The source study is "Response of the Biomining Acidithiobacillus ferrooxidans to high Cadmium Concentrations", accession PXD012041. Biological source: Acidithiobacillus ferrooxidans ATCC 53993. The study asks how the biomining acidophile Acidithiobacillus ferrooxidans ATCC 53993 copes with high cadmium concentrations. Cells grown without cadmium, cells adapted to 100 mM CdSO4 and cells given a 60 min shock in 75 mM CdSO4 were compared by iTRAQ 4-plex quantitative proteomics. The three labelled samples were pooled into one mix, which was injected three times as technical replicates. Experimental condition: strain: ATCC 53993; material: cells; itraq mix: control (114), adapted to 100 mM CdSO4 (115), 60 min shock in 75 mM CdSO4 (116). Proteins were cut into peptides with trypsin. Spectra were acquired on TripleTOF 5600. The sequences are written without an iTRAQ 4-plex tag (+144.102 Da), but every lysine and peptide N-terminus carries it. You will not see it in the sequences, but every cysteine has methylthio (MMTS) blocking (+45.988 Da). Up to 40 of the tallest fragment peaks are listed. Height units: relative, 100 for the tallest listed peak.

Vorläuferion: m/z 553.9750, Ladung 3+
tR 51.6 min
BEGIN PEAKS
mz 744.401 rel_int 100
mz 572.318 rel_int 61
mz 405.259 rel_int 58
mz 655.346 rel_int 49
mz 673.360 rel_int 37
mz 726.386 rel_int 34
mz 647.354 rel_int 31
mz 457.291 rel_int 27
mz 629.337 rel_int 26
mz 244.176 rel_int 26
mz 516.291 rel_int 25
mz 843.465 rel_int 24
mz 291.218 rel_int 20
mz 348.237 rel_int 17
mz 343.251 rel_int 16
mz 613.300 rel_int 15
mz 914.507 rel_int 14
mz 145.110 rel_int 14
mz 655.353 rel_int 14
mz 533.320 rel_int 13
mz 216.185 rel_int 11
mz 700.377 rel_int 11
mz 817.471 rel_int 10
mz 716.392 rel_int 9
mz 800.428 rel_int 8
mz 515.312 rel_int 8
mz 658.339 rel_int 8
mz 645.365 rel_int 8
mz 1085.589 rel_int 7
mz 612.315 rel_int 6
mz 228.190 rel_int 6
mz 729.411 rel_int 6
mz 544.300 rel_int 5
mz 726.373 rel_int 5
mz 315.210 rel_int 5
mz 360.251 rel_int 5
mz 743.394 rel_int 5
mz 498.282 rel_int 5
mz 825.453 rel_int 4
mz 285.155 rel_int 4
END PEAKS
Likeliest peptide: VVNDTAVAVNQGGK 99%
Calculated monoisotopic mass: 1658.9195 Da | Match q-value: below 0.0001
Peak labels:
744.401 b6
572.318 b4
405.259 y3
673.360 b5
726.386 b6-H2O
647.354 y5
457.291 b3
244.176 b1
516.291 y4-NH3
843.465 b7
291.218 y1
348.237 y2
343.251 b2
914.507 b8
145.110 intact tag
655.353 b5-H2O
533.320 y4
216.185 a1
700.377 y13-NH3^2
817.471 y7
800.428 y7-NH3
729.411 y6-NH3
825.453 b7-H2O
285.155 internal AVN